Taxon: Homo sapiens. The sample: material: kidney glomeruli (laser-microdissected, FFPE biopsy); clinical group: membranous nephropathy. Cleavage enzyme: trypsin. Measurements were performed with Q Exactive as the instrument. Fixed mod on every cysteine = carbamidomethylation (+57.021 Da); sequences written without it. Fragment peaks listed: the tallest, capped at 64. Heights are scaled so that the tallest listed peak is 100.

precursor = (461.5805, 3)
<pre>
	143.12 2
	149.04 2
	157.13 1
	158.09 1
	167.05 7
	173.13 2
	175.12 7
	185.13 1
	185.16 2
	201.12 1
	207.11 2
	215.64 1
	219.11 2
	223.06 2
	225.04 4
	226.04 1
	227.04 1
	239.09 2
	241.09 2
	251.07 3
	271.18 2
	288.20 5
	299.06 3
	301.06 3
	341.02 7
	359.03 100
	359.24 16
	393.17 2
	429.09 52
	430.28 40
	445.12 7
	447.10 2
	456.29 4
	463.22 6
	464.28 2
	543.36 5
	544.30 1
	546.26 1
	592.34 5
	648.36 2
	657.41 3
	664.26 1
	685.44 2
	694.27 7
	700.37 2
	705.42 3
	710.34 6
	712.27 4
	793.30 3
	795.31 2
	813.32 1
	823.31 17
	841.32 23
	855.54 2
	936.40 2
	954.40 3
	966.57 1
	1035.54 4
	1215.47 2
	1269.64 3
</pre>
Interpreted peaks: 158.09 = y1-17, 173.13 = a2, 175.12 = y1, 201.12 = b2, 463.22 = b4, 592.34 = y5, 705.42 = y6, 1035.54 = y9, 1269.64 = y11
Best candidate: ISFDSQISTTKR
P(correct): 0.90
Calculated mass: 1381.7201 Da; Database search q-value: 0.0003; From protein: Laminin subunit alpha-5 (LAMA5, O15230); Protein's organism: Homo sapiens; Precursor neutral mass: 1381.720 Da; Order not shown by the fragments: S5-Q6, S8-K11